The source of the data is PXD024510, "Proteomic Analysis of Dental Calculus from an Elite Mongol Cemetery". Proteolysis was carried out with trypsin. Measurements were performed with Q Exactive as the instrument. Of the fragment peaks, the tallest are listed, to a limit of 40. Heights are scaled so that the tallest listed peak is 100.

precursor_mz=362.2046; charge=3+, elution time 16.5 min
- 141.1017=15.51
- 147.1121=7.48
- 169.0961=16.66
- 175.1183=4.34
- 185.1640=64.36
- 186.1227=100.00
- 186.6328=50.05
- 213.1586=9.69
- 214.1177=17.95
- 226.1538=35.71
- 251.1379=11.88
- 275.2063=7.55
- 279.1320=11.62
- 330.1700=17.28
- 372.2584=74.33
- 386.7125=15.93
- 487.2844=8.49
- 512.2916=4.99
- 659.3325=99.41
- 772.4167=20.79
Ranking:
#1 NVVIGDDPKK, 0.99
Modified residues: none
Elemental formula: C47H81N13O16
Calculated mass: 1083.5924 Da
Intensity explained: 89%
Cleavages seen: 7 of 9
Annotation: {"y1+": 147.11, "y2+": 275.21, "y3+": 372.26, "y3++": 186.63, "y4+": 487.28, "y6+": 659.33, "y6++": 330.17, "y7+": 772.42, "y7++": 386.71, "b2+": 214.12, "a2+": 186.12, "int(VI-CO)": 185.16, "int(VI)": 213.16, "int(PK)": 226.15}